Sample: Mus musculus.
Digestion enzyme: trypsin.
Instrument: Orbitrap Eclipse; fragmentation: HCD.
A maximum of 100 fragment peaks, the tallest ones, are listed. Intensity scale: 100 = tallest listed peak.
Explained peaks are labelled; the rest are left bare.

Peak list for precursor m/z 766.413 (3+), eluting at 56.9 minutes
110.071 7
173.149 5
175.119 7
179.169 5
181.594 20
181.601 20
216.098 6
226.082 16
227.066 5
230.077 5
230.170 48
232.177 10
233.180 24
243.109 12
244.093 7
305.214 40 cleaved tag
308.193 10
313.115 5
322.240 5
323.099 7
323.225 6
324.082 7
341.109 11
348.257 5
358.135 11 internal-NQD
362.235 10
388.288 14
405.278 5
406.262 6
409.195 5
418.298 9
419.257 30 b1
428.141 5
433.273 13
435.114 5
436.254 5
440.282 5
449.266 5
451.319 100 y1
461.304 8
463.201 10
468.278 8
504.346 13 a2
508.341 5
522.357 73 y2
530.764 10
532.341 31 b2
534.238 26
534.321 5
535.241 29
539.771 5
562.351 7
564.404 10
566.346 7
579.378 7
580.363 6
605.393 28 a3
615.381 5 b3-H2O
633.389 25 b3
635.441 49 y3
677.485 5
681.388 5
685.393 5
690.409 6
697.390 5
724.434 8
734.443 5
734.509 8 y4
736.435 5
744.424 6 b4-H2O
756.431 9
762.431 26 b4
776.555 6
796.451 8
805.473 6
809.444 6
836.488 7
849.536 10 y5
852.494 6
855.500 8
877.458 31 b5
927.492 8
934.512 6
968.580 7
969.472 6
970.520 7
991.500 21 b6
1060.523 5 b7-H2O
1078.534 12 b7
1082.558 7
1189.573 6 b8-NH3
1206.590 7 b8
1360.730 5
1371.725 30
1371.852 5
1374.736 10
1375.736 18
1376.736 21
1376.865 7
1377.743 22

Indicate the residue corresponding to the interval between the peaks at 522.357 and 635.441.
The gap amounts to 113.084; the matching residue is leucine or isoleucine (L/I) at residue mass 113.084.

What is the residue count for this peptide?
15 residues.

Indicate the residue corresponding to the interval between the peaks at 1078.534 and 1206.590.
The observed gap, 128.056, agrees with the residue mass of glutamine (Q), 128.059.

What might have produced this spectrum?
(+304.21)-NLTEDNSQNQDVIAK(+304.21)
Confidence: 99%

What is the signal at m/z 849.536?
The annotation at m/z 849.536 is y5, which stands for the last 5 residues (DVIAK), charge 1+.

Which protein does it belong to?
Ataxin-10 (Atxn10, P28658), residues 424 to 438.

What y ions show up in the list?
y1, y2, y3, y4 and y5.

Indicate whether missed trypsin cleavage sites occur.
Missed cleavages: none.